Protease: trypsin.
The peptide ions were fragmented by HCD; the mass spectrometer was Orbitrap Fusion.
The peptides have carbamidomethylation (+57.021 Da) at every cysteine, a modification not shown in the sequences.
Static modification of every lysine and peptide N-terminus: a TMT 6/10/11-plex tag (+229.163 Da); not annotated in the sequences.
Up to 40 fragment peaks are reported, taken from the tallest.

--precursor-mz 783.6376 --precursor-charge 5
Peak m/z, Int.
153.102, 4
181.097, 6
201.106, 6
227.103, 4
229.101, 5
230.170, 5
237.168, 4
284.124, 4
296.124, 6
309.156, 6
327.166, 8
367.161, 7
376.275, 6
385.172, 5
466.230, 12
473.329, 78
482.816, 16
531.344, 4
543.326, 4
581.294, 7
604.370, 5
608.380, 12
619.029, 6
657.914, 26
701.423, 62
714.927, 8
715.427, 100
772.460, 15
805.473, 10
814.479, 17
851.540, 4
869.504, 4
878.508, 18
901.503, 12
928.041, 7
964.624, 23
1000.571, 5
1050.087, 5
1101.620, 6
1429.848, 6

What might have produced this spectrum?
KYTLPPGVDPTQVSSSLSPEGTLTVEAPMPK - secure

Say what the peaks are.
376.275 [y1] | 473.329 [y2] | 237.168 [y2²⁺] | 604.370 [y3] | 701.423 [y4] | 772.460 [y5] | 901.503 [y6] | 1000.571 [y7] | 1101.620 [y8] | 851.540 [b3] | 964.624 [b4] | 482.816 [b4²⁺] | 531.344 [b5²⁺] | 608.380 [b7²⁺] | 657.914 [b8²⁺] | 1429.848 [b9] | 715.427 [b9²⁺] | 814.479 [b11²⁺] | 878.508 [b12²⁺] | 928.041 [b13²⁺] | 805.473 [b11-H2O²⁺] | 869.504 [b12-H2O²⁺] | 201.106 [int PM-CO] | 227.103 [int PE] | 229.101 [int PM] | 284.124 [int PEG] | 309.156 [int PTQ-H2O] | 327.166 [int PTQ] | 385.172 [int PEGT] | 466.230 [int PPGVD] | 230.170 [intact tag]

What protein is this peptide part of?
Heat shock protein beta-1 (HSPB1, P04792), residues 141 to 171.

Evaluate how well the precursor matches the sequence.
The calculated m/z equals 783.6346; accordingly, the error equals +3.8 ppm.